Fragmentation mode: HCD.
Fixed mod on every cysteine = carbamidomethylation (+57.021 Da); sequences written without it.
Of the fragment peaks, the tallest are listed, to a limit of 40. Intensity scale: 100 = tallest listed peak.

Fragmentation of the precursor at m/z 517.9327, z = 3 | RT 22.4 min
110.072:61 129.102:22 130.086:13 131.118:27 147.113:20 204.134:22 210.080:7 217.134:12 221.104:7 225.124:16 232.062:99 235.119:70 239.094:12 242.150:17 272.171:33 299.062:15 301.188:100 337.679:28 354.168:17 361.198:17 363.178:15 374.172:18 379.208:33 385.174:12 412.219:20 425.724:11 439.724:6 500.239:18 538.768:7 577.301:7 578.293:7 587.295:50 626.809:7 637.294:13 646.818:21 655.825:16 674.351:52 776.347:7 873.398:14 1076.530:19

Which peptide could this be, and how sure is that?
LQHPHQHPFEPGK [99%]

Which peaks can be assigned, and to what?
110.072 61 immonium H
129.102 22 y1-H2O
130.086 13 y1-NH3
131.118 27 unassigned
147.113 20 y1
204.134 22 y2
210.080 7 unassigned
217.134 12 unassigned
221.104 7 unassigned
225.124 16 b2-NH3
232.062 99 unassigned
235.119 70 internal-HP
239.094 12 unassigned
242.150 17 b2
272.171 33 unassigned
299.062 15 unassigned
301.188 100 y3
337.679 28 y6²⁺
354.168 17 unassigned
361.198 17 b3-H2O
363.178 15 internal-QHP
374.172 18 internal-PFE
379.208 33 b3
385.174 12 unassigned
412.219 20 y4-H2O
425.724 11 unassigned
439.724 6 b7²⁺
500.239 18 internal-QHPH
538.768 7 y9²⁺
577.301 7 y5
578.293 7 y10-H2O²⁺
587.295 50 y10²⁺
626.809 7 unassigned
637.294 13 unassigned
646.818 21 y11-H2O²⁺
655.825 16 y11²⁺
674.351 52 y6
776.347 7 unassigned
873.398 14 unassigned
1076.530 19 y9

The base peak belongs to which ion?
It is y3 at m/z 301.188: the last 3 residues (PGK), charge 1+.

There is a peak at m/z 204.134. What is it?
That's y2 at m/z 204.134, in other words the last 2 residues (GK), charge 1+.